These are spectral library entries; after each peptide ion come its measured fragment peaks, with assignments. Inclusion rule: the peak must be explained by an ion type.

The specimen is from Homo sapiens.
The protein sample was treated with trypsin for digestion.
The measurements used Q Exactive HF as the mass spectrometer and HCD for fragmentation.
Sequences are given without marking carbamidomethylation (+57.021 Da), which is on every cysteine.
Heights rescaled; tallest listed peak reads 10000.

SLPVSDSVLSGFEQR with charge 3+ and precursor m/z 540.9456
120.081|3035 [immonium F]; 158.092|311 [y1-NH3]; 169.133|3516 [PV-CO internal]; 173.128|9038 [a2]; 175.119|1698 [y1]; 187.107|617 [VS internal]; 197.128|1859 [PV internal]; 201.123|2050 [b2]
266.149|547 [PVS-H2O internal]; 272.086|454 [SDS-H2O internal]; 284.160|1093 [PVS internal]; 286.151|505 [y2-NH3]; 290.098|354 [SDS internal]; 290.146|562 [y4++]; 303.177|2595 [y2]; 362.174|291 [y6++]
389.165|308 [VSDS internal]; 399.186|2766 [PVSD internal]; 414.207|289 [y3-H2O]; 432.220|1820 [y3]; 486.218|1731 [PVSDS internal]; 579.287|1799 [y4]; 585.285|1505 [PVSDSV internal]; 636.308|4924 [y5]
668.319|367 [b7-H2O]; 705.329|505 [y6-H2O]; 706.319|420 [y6-NH3]; 723.340|10000 [y6]; 818.412|643 [y7-H2O]; 836.423|3220 [y7]; 935.490|397 [y8]; 1022.518|498 [y9]
1137.554|327 [y10]; 1224.580|1838 [y11]
How sure: 0.99

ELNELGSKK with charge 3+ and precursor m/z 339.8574
129.102|9360 [y1-H2O]; 130.086|1725 [y1-NH3]; 147.112|2329 [y1]; 210.134|1169 [y4++]; 215.139|3802 [a2]; 225.123|3019 [b2-H2O]; 243.135|446 [b2]; 257.197|696 [y2-H2O]
266.676|692 [y5++]; 275.207|1159 [y2]; 322.193|3075 [y6-H2O++]; 357.179|766 [b3]; 362.239|1134 [y3]; 379.705|2030 [y7-NH3++]; 388.219|871 [y7++]; 401.249|1630 [y4-H2O]
419.261|10000 [y4]; 468.204|523 [b4-H2O]; 532.346|4654 [y5]; 643.382|881 [y6-H2O]; 661.387|1396 [y6]; 775.431|686 [y7]
How sure: 0.99